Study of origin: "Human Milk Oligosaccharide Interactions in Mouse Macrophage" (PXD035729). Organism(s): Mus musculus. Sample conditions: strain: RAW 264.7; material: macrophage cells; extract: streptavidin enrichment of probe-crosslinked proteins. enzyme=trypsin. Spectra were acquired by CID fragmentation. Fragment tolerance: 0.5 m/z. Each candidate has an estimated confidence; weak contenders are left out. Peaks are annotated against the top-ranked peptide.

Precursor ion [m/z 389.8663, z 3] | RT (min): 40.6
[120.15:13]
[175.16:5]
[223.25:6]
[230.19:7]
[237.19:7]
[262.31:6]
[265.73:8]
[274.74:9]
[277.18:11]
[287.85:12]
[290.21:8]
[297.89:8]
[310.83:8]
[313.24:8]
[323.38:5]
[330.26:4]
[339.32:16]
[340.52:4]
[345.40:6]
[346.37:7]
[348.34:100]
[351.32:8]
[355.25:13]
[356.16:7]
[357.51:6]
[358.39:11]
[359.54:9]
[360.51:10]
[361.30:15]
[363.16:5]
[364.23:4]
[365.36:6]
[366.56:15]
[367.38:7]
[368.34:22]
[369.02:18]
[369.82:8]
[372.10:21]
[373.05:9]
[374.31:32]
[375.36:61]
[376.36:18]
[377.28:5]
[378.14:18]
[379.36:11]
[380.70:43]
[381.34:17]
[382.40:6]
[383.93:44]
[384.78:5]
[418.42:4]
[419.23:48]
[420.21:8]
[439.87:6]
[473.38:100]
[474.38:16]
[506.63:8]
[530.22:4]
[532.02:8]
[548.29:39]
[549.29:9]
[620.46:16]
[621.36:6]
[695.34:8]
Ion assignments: 175.16 y1 +R | 290.21 y2 +D | 419.23 y3 +E | 548.29 y4 +E | 274.74 y4(2+) | 695.34 y5 +F | 348.34 y5(2+) | 473.38 b2 +DK(+229.16) | 620.46 b3 +F | 375.36 b4(2+) +E | 439.87 b5(2+) +E | 383.93 precursor-18(3+) | 120.15 F immonium | 420.21 y3 M+1 | 474.38 b2 M+1 | 549.29 y4 M+1 | 621.36 b3 M+1
Top hit: DK(+229.16)FEEDR - good, 95%
Modified residues: a TMT 6/10/11-plex tag on K2; Elemental formula: C47[13C]4H79N12[15N]O18; Error: +0.0 ppm; Matched intensity: 50%; Cleavages seen: 5 of 6; Protein match: Acetyl-CoA carboxylase 1 (Acaca, Q5SWU9); Residues: 1361-1367; Taxon: Mus musculus; Residues the ladder does not order: D1-K2